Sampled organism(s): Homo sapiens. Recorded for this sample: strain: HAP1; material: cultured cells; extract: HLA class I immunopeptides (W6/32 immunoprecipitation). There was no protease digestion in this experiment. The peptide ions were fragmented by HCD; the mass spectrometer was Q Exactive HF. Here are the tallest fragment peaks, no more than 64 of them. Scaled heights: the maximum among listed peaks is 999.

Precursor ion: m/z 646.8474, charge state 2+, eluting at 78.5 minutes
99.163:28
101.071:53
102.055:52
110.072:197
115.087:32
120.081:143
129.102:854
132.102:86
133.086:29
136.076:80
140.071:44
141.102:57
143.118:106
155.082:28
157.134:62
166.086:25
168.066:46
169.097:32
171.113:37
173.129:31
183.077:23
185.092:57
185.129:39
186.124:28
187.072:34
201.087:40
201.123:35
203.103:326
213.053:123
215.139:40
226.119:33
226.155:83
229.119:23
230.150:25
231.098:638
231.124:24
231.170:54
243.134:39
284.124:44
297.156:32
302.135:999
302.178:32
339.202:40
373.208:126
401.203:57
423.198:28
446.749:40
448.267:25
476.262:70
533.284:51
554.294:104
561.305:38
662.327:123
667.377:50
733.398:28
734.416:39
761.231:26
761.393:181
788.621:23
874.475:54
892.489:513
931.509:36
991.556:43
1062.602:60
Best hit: TEAVPQLHGEVL
Assignment confidence: 0.99
Not ruled out: none found
Bond coverage: 7 of 11
From protein: Probable proline--tRNA ligase, mitochondrial (PARS2, Q7L3T8)
Measured neutral mass: 1291.680 Da
Stretches of unproven order: T1-E2, P5-Q6, H8-E10
Identified fragments:
99.163:28 (unassigned)
101.071:53 (Imm-Q)
102.055:52 (Imm-E)
110.072:197 (Imm-H)
115.087:32 (unassigned)
120.081:143 (unassigned)
129.102:854 (unassigned)
132.102:86 (y1)
133.086:29 (unassigned)
136.076:80 (unassigned)
140.071:44 (unassigned)
141.102:57 (unassigned)
143.118:106 (internal AV-28)
155.082:28 (unassigned)
157.134:62 (unassigned)
166.086:25 (unassigned)
168.066:46 (unassigned)
169.097:32 (unassigned)
171.113:37 (internal AV)
173.129:31 (unassigned)
183.077:23 (internal EA-18)
185.092:57 (unassigned)
185.129:39 (unassigned)
186.124:28 (unassigned)
187.072:34 (internal GE)
201.087:40 (internal EA)
201.123:35 (internal EV-28)
203.103:326 (a2)
213.053:123 (unassigned)
215.139:40 (unassigned)
226.119:33 (internal PQ)
226.155:83 (unassigned)
229.119:23 (internal EV)
230.150:25 (unassigned)
231.098:638 (b2)
231.124:24 (unassigned)
231.170:54 (y2)
243.134:39 (unassigned)
284.124:44 (b3-18)
297.156:32 (unassigned)
302.135:999 (b3)
302.178:32 (unassigned)
339.202:40 (internal PQL)
373.208:126 (a4)
401.203:57 (b4)
423.198:28 (internal HGEV)
446.749:40 (y8^2+)
448.267:25 (unassigned)
476.262:70 (internal PQLH)
533.284:51 (internal PQLHG)
554.294:104 (y5)
561.305:38 (unassigned)
662.327:123 (internal PQLHGE)
667.377:50 (y6)
733.398:28 (unassigned)
734.416:39 (unassigned)
761.231:26 (unassigned)
761.393:181 (unassigned)
788.621:23 (unassigned)
874.475:54 (y8-18)
892.489:513 (y8)
931.509:36 (unassigned)
991.556:43 (y9)
1062.602:60 (y10)